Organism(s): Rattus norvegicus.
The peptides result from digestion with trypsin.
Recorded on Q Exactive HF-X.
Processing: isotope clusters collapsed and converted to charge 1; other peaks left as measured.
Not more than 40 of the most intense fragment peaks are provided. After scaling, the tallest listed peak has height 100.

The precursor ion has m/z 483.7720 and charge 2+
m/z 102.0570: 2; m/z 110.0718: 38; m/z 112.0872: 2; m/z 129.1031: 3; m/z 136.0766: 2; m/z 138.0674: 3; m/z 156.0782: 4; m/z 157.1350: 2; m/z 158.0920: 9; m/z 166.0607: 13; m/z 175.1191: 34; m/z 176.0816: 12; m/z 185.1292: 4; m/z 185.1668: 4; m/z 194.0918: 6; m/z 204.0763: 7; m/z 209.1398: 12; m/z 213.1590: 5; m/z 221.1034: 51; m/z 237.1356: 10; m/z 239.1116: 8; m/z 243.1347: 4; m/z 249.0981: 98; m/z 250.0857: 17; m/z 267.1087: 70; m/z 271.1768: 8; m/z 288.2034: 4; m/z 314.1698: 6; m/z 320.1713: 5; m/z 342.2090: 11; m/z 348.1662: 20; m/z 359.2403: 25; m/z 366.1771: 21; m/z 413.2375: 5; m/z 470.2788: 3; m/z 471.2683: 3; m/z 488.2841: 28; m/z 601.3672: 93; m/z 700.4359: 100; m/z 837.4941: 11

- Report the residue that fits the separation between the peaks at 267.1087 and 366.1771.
  For a gap of 99.0684, the match is valine (V), with residue mass 99.0684.

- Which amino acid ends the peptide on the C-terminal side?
  It is arginine (R).

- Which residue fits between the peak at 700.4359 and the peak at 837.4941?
  Spacing 137.0582 -> histidine (H), residue mass 137.0589.

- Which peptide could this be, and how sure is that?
  #1 EHVIEALR [0.99]

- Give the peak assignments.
  175.12 is y1, 288.20 is y2, 359.24 is y3, 488.28 is y4, 601.37 is y5, 700.44 is y6, 837.49 is y7, 267.11 is b2, 366.18 is b3, 158.09 is y1-NH3, 271.18 is y2-NH3, 249.10 is b2-H2O, 348.17 is b3-H2O, 102.06 is a1, 239.11 is a2, 157.14 is internal AL-CO, 185.13 is internal AL, 185.17 is internal VI-CO, 209.14 is internal HV-CO, 213.16 is internal VI, 237.14 is internal HV, 243.13 is internal IE, 314.17 is internal IEA, 413.24 is internal VIEA, 110.07 is imm(H), 112.09 is imm(R-NH3)